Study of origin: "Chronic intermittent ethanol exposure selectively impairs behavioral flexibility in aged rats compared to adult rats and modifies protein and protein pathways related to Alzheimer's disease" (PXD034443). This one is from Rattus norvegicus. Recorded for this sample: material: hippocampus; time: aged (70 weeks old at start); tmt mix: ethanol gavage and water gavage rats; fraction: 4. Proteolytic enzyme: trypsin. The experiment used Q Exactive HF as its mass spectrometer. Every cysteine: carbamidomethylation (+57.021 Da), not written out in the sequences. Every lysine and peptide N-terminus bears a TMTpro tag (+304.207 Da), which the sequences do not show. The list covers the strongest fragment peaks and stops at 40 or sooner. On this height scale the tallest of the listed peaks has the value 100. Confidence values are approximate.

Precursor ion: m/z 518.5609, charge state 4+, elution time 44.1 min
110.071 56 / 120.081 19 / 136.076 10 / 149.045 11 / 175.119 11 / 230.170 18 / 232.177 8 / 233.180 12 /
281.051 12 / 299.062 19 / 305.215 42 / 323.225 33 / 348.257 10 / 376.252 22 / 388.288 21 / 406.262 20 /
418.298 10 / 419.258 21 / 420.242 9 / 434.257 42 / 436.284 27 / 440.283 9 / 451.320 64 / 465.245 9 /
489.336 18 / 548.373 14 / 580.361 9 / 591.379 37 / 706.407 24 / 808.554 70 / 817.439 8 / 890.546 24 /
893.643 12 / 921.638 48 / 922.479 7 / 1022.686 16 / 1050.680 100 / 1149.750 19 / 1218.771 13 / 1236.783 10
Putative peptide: AKIEVSEDGT[Dehydrated]K - 85%
Modifications: dehydration on T10
Formula: C73[13C]21H158N16[15N]6O28
Matched intensity: 53%
Backbone bonds with an ion: 9 of 10
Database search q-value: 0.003
Protein's organism: Rattus norvegicus
Measured neutral mass: 2070.214 Da
Assignments: cleaved tag 305.215, a1 348.257, b1 376.252, y1 451.320, y3 591.379, y4 706.407, b2 808.554, y5-H2O 817.439, a3 893.643, b3 921.638, y6 922.479, a4 1022.686, b4 1050.680, b5 1149.750, b6-H2O 1218.771, b6 1236.783